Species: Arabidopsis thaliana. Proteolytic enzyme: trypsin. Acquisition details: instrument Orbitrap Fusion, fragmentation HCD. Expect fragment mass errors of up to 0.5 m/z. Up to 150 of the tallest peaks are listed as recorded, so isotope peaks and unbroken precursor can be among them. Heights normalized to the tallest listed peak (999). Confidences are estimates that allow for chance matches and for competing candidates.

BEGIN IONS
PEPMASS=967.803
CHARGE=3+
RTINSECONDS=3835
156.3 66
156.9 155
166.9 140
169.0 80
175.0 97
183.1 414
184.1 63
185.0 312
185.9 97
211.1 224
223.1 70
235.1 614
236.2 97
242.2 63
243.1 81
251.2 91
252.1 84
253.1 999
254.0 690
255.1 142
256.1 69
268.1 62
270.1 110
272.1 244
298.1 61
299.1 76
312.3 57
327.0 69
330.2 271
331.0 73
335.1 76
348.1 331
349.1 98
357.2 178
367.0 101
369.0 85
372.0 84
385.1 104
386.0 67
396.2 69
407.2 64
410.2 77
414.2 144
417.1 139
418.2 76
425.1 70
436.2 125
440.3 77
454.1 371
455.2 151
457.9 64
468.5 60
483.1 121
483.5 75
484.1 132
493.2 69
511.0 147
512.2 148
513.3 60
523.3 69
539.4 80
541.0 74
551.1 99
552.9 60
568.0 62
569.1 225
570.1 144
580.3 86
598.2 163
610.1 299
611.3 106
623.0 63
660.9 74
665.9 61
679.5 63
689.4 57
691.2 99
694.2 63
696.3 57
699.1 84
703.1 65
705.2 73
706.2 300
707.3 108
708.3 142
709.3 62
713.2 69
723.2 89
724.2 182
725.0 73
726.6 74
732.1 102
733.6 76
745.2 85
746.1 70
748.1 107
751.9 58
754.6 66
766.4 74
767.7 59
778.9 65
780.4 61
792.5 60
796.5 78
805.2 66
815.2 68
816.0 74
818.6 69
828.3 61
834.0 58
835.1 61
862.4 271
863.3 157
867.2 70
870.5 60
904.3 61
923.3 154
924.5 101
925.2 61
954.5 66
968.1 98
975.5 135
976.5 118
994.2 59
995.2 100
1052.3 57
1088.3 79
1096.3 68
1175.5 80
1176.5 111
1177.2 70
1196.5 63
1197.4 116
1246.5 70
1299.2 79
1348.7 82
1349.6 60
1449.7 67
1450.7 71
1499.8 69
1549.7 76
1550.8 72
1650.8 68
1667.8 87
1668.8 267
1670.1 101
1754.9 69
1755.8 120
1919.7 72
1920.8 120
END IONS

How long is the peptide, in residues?
29 residues.

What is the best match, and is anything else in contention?
SSPLPSYYSPATTTTTASLIGVHGSGDPH
How sure: 99%

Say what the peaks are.
156.9	b2-H2O
175.0	b2
235.1	y2-H2O
253.1	y2
272.1	b3
357.2	a4
385.1	b4
407.2	y4-H2O
425.1	y4
512.2	y5
513.3	y5 M+1
569.1	y6 or b6
706.2	y7
707.3	y7 M+1
724.2	y22(3+)
862.4	y9
863.3	y9 M+1
975.5	y10
995.2	y21-H2O(2+)
1175.5	y12
1246.5	y13
1549.7	y16
1550.8	y16 M+1
1650.8	y17

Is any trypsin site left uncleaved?
Zero missed sites.

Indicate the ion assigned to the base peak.
You are looking at y2 at m/z 253.1, which corresponds to the last 2 residues (PH), charge 1+.